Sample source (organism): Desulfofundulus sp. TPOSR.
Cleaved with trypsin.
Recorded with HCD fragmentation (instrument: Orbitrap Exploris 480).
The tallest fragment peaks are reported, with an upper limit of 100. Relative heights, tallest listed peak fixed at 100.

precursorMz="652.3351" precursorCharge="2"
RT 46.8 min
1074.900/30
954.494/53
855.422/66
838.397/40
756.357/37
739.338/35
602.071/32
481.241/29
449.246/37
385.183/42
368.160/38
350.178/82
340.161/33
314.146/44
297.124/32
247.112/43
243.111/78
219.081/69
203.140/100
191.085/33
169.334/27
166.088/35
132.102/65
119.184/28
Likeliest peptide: AGNAALEEVVM(ox)AL
Probability: 0.50
Next best: AGNAAIEEVVM(ox)AL (prob. 0.50)
Annotation, taking the likeliest candidate:
132.10: y1
191.09: int(M(ox)A-CO)
203.14: y2
219.08: int(M(ox)A)
243.11: b3
247.11: int(VM(ox))
297.12: b4-NH3
314.15: b4
350.18: y3
368.16: b5-NH3
385.18: b5
449.25: y4
481.24: b6-NH3
739.34: b8-NH3
756.36: b8
838.40: b9-NH3
855.42: b9
954.49: b10